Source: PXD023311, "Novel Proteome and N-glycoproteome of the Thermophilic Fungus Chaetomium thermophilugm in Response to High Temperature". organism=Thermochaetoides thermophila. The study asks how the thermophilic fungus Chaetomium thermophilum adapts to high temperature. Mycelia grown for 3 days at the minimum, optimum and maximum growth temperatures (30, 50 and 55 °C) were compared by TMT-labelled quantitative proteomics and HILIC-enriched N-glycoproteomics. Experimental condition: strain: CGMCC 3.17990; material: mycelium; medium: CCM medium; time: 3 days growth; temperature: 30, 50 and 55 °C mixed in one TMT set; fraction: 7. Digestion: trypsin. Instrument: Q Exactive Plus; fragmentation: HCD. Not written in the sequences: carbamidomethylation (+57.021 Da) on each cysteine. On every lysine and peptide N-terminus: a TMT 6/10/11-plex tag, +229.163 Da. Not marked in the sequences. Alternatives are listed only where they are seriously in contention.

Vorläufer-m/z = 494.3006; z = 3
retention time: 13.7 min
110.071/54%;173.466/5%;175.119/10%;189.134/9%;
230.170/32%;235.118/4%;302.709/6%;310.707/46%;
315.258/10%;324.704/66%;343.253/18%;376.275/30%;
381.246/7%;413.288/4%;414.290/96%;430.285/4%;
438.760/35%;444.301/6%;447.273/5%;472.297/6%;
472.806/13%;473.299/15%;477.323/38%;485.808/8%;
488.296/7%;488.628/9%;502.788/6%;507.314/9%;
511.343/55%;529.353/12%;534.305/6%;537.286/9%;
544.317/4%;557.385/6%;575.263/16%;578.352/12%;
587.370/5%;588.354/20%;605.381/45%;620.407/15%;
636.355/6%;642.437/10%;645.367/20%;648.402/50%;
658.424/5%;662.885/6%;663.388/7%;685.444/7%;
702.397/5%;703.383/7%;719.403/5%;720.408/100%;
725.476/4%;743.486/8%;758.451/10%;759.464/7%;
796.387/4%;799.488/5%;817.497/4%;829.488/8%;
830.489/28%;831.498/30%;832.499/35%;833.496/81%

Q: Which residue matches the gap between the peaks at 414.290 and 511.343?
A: Gap: 97.053 | Match: proline (P) | Residue mass: 97.053

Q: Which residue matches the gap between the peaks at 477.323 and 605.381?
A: The distance between the peaks is 128.058, which fits the residue mass of glutamine (Q), 128.059.

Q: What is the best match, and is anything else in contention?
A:
1) LAPHIDQTK [confident]

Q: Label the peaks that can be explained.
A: {"376.275": "y(1)", "477.323": "y(2)", "605.381": "y(3)", "720.408": "y(4)", "833.496": "y(5)", "534.305": "y(7)++", "343.253": "b(1)", "414.290": "b(2)", "511.343": "b(3)", "648.402": "b(4)", "324.704": "b(4)++", "381.246": "b(5)++", "438.760": "b(6)++", "502.788": "b(7)++", "587.370": "y(3)-H2O", "588.354": "y(3)-NH3", "702.397": "y(4)-H2O", "703.383": "y(4)-NH3", "315.258": "a(1)", "620.407": "a(4)", "488.296": "precursor-H2O+++", "488.628": "precursor-NH3+++", "235.118": "PH internal", "110.071": "imm(H)", "230.170": "whole tag"}
Looks chimeric with: YSGVCHTDLHAMK, charge 4, m/z 495.01; its peaks: y(2) 507.314, b(3) 537.286, y(3) 578.352, b(4) 636.355, b(5) 796.387